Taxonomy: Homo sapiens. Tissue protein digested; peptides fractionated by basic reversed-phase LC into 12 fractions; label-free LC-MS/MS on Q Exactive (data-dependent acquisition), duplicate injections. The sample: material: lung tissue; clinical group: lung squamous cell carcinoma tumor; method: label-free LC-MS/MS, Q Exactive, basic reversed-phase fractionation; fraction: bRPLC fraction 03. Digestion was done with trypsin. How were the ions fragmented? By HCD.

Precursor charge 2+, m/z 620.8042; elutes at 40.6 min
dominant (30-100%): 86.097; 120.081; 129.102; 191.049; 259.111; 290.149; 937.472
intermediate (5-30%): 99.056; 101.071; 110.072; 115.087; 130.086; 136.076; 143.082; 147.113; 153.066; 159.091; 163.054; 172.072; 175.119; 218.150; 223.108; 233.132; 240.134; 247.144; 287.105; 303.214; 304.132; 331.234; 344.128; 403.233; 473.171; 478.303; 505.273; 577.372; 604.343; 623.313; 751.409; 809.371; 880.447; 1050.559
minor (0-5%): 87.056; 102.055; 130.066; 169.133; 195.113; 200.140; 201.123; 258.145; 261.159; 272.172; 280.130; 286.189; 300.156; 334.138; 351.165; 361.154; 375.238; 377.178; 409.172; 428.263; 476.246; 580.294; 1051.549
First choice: (carb)-M(ox)IGEFVSDRK - 99%
Modifications: carbamylation on the N-terminus and oxidation on M1 | Monoisotopic mass: 1239.5918 Da | Precursor error: +1.7 ppm | Protein: Golgi-specific brefeldin A-resistance guanine nucleotide exchange factor 1 (GBF1, Q92538) | Species: Homo sapiens
Labelled peaks:
ion	m/z
y1	147.11
y2	303.21
y4	505.27
y5	604.34
y6	751.41
y7	880.45
y8	937.47
y9	1050.56
b1	191.05
b2	304.13
b3	361.15
y1-H2O	129.10
y1-NH3	130.09
y2-NH3	286.19
b2-CH4SO	240.13
a1	163.05
FV internal	247.14
IGE internal	300.16
GEF internal	334.14
immonium L/I	86.10
immonium E	102.06
immonium F	120.08